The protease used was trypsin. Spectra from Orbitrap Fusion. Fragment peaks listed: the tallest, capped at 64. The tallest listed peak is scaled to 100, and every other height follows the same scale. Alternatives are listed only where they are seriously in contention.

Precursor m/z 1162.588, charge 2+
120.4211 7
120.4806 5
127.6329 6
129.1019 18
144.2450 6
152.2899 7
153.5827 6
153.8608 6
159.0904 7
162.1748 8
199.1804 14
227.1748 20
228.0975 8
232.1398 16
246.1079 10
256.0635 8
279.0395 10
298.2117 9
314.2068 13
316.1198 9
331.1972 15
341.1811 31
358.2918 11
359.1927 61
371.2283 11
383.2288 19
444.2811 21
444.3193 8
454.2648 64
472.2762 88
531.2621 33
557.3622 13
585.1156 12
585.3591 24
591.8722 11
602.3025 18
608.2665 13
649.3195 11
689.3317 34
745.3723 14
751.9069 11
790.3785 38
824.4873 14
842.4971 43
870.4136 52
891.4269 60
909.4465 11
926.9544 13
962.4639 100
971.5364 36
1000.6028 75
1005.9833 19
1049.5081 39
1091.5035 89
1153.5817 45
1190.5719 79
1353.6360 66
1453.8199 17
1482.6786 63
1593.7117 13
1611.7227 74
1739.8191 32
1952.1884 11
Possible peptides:
  LISSAIKEEYVEATTSAGNQGR, probability 0.99
PTMs: none
Theoretical neutral mass: 2323.1656 Da
Share of listed intensity explained: 79%
Bonds covered: 16 of 21
Order not shown by the fragments: S4-A5, G18-Q20, G21-R22
Annotation:
mz,ion
199.1804,a2
227.1748,b2
228.0975,SSA-H2O internal
232.1398,y2
246.1079,SSA internal
314.2068,b3
359.1927,ISSA internal
371.2283,IKE internal
383.2288,b4-H2O
444.2811,a5
454.2648,b5-H2O
472.2762,b5
531.2621,y5
557.3622,a6
585.3591,b6
602.3025,y6
689.3317,y7
790.3785,y8
824.4873,b8-H2O
842.4971,b8
870.4136,y16 2+
891.4269,y9
926.9544,y17 2+
962.4639,y10
971.5364,b9
1005.9833,y19 2+
1049.5081,y20 2+
1091.5035,y11
1153.5817,prec-H2O 2+
1190.5719,y12
1353.6360,y13
1482.6786,y14
1593.7117,y15-H2O
1611.7227,y15
1739.8191,y16